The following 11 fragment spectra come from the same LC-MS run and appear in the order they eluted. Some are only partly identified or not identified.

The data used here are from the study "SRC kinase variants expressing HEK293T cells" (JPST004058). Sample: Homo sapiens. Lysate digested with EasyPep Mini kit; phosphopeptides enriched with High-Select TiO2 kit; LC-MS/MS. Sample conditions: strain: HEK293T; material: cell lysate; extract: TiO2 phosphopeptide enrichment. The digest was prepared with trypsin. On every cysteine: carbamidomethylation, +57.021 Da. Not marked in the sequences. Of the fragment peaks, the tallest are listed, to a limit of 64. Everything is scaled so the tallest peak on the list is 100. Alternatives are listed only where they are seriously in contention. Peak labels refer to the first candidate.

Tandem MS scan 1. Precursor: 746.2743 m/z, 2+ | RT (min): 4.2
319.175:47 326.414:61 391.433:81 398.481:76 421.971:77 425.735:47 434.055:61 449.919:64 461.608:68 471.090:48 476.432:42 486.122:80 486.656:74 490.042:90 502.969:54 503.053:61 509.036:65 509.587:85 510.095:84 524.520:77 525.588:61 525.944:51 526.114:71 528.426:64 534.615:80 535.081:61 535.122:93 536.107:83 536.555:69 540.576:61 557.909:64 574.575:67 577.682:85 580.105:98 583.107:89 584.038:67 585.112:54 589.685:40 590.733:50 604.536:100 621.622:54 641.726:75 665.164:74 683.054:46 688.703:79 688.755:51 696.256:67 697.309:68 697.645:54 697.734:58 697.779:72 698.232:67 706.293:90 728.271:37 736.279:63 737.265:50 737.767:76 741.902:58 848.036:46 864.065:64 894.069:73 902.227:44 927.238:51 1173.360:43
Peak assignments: y3 +GSR = 319.175, b8 = 1173.360, p-H2O 2+ = 737.265, p-NH3 2+ = 737.767
Suggested sequence: RDRDGY[Phospho]SY[Phospho]GSR, very low; else RDRDGY[Phospho]S[Phospho]YGSR, very low; else RDRDGY[Phospho]SYGS[Phospho]R, very low; else RDRDGYS[Phospho]Y[Phospho]GSR, very low

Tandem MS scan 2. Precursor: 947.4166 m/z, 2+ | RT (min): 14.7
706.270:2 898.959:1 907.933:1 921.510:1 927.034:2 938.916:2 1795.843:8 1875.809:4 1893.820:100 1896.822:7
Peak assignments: p-NH3 2+ = 938.916, p = 1893.820
Suggested sequence: RTTSSS[Phospho]DLTTSSSSSGPR, very low; else RTTSS[Phospho]SDLTTSSSSSGPR, very low; else RTTS[Phospho]SSDLTTSSSSSGPR, very low; else RTTSSSDLTTSSSSS[Phospho]GPR, very low

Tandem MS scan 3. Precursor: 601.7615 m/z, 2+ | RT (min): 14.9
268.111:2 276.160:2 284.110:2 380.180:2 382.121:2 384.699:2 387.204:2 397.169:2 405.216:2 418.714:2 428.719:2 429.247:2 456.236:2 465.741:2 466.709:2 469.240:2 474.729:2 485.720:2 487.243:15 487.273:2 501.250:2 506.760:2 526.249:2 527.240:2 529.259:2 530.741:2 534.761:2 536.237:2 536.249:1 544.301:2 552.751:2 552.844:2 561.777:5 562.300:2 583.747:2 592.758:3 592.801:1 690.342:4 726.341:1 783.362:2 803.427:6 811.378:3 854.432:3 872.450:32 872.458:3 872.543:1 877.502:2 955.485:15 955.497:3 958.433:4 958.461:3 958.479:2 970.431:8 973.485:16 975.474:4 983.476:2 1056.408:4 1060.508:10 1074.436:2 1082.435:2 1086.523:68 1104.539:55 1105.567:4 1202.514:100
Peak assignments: y2 +EK = 276.160, y5 +ERE = 690.342, y6 +I = 803.427, y7 +S[Phospho] = 970.431, y7 2+ = 485.720, y8 2+ +T = 536.237, b8 = 1056.408, y7-H3PO4 = 872.450, y8-H3PO4 = 973.485, y8-H3PO4 2+ = 487.243, y8-H2O 2+ = 527.240, b8-H3PO4 = 958.433, p-H2O 2+ = 592.758, p = 1202.514
Suggested sequence: MTS[Phospho]IEREEK, very high
Calculated monoisotopic mass: 1201.5050 Da
Share of listed intensity explained: 45%
Bond coverage: 6 of 8
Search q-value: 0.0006

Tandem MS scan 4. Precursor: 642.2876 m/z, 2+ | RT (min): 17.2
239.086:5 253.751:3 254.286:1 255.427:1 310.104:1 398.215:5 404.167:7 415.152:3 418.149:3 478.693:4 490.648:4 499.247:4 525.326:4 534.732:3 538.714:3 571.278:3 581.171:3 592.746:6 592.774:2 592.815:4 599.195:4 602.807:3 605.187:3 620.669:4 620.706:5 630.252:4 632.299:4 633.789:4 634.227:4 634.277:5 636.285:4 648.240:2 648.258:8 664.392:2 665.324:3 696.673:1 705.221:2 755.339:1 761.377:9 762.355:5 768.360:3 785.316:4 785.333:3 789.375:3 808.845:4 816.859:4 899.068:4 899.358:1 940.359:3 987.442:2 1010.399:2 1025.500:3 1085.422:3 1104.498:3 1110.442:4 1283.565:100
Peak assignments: y2 +Y[Phospho]R = 418.149, y4 +MV = 648.258, y5 +H = 785.316, y6 +N = 899.358, y7 2+ +G = 478.693, y8 +E = 1085.422, y9 2+ +V = 592.746, b5 = 499.247, p = 1283.565
Suggested sequence: VVEGNHMVY[Phospho]R, high
Calculated monoisotopic mass: 1282.5530 Da
Share of listed intensity explained: 46%
Bond coverage: 7 of 9
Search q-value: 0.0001

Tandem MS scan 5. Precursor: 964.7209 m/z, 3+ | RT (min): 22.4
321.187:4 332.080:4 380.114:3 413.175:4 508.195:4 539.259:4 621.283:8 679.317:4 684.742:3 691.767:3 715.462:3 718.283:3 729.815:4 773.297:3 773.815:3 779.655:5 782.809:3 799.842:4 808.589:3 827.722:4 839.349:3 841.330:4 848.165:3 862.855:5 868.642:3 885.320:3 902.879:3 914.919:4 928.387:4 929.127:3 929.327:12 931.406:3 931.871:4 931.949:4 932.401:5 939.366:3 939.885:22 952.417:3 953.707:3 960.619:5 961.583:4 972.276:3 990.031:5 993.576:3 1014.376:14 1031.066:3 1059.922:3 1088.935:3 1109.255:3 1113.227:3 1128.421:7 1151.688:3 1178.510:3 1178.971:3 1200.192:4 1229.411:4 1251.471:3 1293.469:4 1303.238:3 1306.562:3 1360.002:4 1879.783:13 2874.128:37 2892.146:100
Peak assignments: y5 = 621.283, y8 +PS[Phospho]E = 1014.376, y9 +N = 1128.421, b13 2+ = 718.283, b14 2+ +E = 782.809, b15 2+ +L = 839.349, b17 2+ +SN = 939.885, b22 2+ = 1251.471, y24-NH3 2+ = 1360.002, p = 2892.146
Suggested sequence: RGPNYTSGY[Phospho]GTNSELSNPS[Phospho]ETESER, very low; else RGPNY[Phospho]TSGYGTNSELSNPS[Phospho]ETESER, very low

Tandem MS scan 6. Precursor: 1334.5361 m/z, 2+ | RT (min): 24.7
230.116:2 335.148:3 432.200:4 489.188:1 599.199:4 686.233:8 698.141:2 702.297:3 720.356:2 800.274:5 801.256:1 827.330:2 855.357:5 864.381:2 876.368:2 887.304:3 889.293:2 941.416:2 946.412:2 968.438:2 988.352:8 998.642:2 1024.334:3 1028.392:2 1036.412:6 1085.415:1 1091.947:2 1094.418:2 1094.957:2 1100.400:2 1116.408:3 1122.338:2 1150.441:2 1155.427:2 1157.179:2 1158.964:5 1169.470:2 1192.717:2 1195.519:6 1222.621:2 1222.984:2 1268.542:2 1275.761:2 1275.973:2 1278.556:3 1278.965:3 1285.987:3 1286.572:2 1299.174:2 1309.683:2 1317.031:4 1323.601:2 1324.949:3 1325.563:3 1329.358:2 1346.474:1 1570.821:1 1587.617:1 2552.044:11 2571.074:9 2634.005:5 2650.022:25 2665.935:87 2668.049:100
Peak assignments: y2 +CR = 335.148, y3 +P = 432.200, y4 +S[Phospho] = 599.199, y5 +S = 686.233, y6 +N = 800.274, y7 +S = 887.304, y8 +T = 988.352, y9 +Q = 1116.408, y17 2+ = 1036.412, b10 = 1195.519, y6-H3PO4 = 702.297, y18-NH3 2+ = 1085.415, p = 2668.049
Suggested sequence: [Gln->pyro-Glu]-QLQEDQENNLQDNQTSNSS[Phospho]PCR, high
Calculated monoisotopic mass: 2667.0504 Da
Share of listed intensity explained: 40%
Bond coverage: 10 of 21
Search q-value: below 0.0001

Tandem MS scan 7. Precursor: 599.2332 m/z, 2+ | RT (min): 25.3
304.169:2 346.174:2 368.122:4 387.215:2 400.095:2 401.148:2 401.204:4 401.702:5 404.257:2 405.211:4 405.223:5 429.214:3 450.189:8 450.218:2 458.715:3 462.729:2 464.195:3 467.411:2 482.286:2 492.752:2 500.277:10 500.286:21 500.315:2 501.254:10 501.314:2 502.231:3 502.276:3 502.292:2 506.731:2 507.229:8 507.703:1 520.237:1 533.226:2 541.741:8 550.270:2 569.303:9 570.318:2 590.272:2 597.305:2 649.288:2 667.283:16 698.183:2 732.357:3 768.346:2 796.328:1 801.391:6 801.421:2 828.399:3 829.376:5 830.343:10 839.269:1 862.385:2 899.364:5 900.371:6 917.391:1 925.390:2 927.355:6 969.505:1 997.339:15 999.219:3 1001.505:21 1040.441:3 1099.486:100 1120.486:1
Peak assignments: y4 = 500.286, y5 +S[Phospho] = 667.283, y6 +Y = 830.343, y7 +S[Phospho] = 997.339, b3 +SLS[Phospho] = 368.122, b5 +YS[Phospho] = 698.183, y5-H3PO4 = 569.303, y6-H3PO4 = 732.357, y7-H3PO4 = 899.364, y7-H3PO4 2+ = 450.189, y8-H3PO4 2+ = 506.731, b7-H3PO4 = 796.328
Suggested sequence: SLS[Phospho]YS[Phospho]PVER, very high
Calculated monoisotopic mass: 1196.4516 Da
Share of listed intensity explained: 26%
Bond coverage: 4 of 8
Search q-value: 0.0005

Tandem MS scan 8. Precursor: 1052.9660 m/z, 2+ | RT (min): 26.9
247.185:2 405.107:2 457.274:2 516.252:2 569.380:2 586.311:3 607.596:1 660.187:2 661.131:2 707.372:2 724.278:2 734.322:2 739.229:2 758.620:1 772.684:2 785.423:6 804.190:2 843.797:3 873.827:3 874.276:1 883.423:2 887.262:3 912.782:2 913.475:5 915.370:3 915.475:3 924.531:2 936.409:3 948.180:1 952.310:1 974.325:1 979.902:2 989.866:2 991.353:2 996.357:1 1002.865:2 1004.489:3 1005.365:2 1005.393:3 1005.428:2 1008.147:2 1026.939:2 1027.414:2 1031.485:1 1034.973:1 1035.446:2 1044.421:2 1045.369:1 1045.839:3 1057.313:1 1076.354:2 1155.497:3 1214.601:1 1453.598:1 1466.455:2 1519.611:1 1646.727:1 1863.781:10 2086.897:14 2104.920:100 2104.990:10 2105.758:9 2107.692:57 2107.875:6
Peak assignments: y4 = 457.274, y7 +AQE = 785.423, y8 +Q = 913.475, y11 +SDV = 1214.601, y15 = 1863.781, b12 = 1519.611, b8-NH3 = 1076.354, p = 2104.920
Suggested sequence: QLYQDY[Phospho]SDVQAQEPNVK, moderate; else QLY[Phospho]QDYSDVQAQEPNVK, very low

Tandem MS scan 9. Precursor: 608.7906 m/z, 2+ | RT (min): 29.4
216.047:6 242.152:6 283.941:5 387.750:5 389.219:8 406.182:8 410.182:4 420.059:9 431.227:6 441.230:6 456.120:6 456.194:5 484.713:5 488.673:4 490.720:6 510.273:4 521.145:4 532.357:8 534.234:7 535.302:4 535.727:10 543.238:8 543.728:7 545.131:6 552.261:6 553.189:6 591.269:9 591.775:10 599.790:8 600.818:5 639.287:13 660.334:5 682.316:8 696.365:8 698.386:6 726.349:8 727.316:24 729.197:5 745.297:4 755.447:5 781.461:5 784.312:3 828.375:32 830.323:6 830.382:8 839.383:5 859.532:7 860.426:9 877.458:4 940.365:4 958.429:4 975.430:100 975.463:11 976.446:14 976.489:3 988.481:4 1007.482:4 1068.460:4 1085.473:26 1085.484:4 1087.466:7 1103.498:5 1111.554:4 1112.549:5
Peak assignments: y5 = 727.316, y6 +T = 828.375, y7 +F = 975.430, y8 +Q = 1103.498, b2 +IQ = 242.152, b3 +F = 389.219, y8-H2O = 1085.484, y8-H2O 2+ = 543.238, y8-NH3 2+ = 543.728, p-H2O 2+ = 599.790
Suggested sequence: IQFTSLY[Phospho]HK, high
Calculated monoisotopic mass: 1215.5689 Da
Share of listed intensity explained: 36%
Bond coverage: 4 of 8

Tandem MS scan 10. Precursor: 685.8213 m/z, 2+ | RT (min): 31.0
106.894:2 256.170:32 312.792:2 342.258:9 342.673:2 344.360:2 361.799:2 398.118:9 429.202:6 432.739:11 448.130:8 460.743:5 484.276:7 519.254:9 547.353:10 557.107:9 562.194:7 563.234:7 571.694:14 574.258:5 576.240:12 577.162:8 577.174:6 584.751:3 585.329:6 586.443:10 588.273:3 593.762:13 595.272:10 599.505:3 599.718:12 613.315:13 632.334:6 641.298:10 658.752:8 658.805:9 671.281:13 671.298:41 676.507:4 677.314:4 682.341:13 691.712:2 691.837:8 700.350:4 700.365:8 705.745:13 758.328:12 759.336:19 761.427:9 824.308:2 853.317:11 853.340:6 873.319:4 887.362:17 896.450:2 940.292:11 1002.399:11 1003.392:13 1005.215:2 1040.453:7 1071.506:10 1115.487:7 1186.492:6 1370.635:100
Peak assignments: y5 = 671.298, y6 +S = 758.328, y7 +E = 887.362, y8 +D = 1002.399, y9 +L = 1115.487, y10 +A = 1186.492, y10 2+ = 593.762, b3 +ALA = 256.170, b5 +LD = 484.276, b6 +E = 613.315, b7 +S = 700.350, b9 +PY[Phospho] = 1040.453, y10-H2O 2+ = 584.751, y11-H2O 2+ = 641.298, b7-H2O = 682.341, a6 = 585.329, p-NH3 2+ = 677.314, p = 1370.635, internal ALDE = 429.202
Suggested sequence: ALALDESPY[Phospho]GVR, very high
Calculated monoisotopic mass: 1369.6279 Da
Share of listed intensity explained: 48%
Bond coverage: 7 of 11
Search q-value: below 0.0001

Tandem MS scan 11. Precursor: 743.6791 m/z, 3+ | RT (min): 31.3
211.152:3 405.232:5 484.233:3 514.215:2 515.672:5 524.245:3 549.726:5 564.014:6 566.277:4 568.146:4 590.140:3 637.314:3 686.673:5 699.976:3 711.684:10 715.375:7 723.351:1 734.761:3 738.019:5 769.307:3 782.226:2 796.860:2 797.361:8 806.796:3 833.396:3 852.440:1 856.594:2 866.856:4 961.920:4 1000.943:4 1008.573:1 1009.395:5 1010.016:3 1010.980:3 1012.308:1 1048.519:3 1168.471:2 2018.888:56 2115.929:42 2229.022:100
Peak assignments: y7 = 715.375, y8 +H = 852.440, y9 2+ +D = 484.233, y14 2+ = 796.860, y18 = 2018.888, y19 +P = 2115.929, b5 = 566.277, b6 +A = 637.314, y10-H2O = 1048.519, y18-H2O 2+ = 1000.943, p = 2229.022, internal PEEAS = 514.215
Suggested sequence: LPPEEASPY[Phospho]VVDHGESGPLR, low; else LPPEEAS[Phospho]PYVVDHGESGPLR, very low